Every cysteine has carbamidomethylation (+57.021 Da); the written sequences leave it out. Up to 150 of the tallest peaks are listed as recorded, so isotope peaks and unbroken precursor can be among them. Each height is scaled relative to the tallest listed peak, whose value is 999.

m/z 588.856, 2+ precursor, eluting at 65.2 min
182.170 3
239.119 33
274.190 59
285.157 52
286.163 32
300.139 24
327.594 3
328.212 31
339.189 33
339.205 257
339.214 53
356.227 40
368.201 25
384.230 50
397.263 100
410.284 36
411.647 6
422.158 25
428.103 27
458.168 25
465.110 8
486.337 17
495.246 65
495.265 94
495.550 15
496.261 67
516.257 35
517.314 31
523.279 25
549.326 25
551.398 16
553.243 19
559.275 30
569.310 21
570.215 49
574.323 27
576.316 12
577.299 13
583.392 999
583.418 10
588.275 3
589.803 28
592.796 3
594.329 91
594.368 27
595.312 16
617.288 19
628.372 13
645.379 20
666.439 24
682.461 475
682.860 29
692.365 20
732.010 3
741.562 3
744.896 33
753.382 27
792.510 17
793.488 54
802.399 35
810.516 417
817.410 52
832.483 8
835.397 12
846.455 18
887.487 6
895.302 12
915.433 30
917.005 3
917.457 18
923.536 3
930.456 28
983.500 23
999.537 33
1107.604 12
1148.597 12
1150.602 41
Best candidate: (-17.03)-QVGVQVPLVVR [secure, 99%]
Share of listed intensity explained: 56%
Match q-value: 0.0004
Protein match: Succinate--CoA ligase [ADP-forming] subunit beta, mitochondrial (CHLRE_17g703700v5, A8IQ05)
Residues: 373-383
Taxon: Chlamydomonas reinhardtii
Order taken from the database: Q1-V4, L8-V9, V10-R11
Peak annotations: 583.392 = y5 | 682.461 = y6 | 810.516 = y7 | 495.265 = b5 | 594.329 = b6 | 274.190 = y2 | 793.488 = y7-NH3 | 285.157 = internal GVQ | 356.227 = y3-NH3 | 486.337 = y4 | 577.299 = b6-NH3 | 576.316 = b6-H2O

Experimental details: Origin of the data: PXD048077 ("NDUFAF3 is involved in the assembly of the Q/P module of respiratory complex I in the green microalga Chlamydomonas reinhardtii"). The analysed material came from Chlamydomonas reinhardtii. Experimental condition: material: purified mitochondria; extract: immunoprecipitation eluate. The proteins underwent trypsin digestion. Data acquired on Q Exactive.